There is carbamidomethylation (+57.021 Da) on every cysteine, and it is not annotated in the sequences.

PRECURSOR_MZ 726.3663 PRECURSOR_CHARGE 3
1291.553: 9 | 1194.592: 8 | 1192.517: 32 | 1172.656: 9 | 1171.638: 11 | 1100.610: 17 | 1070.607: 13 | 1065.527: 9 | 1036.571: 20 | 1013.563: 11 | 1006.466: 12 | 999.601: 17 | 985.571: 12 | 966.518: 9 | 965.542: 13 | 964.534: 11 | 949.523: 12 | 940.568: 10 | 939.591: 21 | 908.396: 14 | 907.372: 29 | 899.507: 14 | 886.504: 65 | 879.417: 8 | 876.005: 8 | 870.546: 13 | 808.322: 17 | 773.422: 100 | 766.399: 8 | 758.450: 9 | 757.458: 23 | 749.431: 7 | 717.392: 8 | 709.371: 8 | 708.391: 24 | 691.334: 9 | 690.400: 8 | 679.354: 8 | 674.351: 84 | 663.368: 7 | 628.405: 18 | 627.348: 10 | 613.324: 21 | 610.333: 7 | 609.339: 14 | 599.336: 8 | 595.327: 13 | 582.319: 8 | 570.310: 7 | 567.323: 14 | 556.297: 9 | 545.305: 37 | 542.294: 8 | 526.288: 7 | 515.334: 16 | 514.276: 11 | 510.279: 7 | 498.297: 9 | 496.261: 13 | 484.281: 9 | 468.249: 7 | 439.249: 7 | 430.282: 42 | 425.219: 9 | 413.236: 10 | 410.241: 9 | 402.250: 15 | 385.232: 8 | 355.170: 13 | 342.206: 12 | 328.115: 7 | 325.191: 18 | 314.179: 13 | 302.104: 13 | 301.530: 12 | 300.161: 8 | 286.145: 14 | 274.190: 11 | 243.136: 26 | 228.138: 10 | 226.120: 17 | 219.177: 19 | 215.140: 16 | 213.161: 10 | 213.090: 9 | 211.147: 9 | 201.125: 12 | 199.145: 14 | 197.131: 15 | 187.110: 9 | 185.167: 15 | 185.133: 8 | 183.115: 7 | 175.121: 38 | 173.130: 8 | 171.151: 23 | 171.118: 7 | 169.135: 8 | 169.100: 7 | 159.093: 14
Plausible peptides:
- VVN[Deamidated]DDFSEVADVLVEDGVVR: fairly high, 90%
Error: +10.8 ppm | Matched intensity: 38% | Protein match: Dihydropyrimidinase (DPYS, Q14117) | Precursor neutral mass: 2176.077 Da | Order not shown by the fragments: N3-E8, G17-V18
Labelled peaks: 171.151 a2 | 175.121 y1 | 199.145 b2 | 274.190 y2 | 342.206 internal-LVE | 430.282 y4 | 484.281 y9-H2O++ | 542.294 y10-NH3++ | 545.305 y5 | 627.348 y12-NH3++ | 674.351 y6 | 773.422 y7 | 886.504 y8 | 907.372 b8 | 985.571 y9 | 1100.610 y10 | 1171.638 y11 | 1192.517 b11 | 1291.553 b12

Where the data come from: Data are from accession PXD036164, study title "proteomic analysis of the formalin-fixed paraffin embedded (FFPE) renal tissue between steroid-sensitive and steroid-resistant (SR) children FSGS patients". Species: Homo sapiens. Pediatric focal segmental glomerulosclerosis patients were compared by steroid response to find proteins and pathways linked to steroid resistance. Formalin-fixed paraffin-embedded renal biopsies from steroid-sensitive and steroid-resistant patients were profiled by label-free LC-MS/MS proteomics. The sample: material: kidney biopsy, formalin-fixed paraffin-embedded; clinical group: focal segmental glomerulosclerosis (children). The proteins underwent trypsin digestion. Acquired on Q Exactive HF with HCD.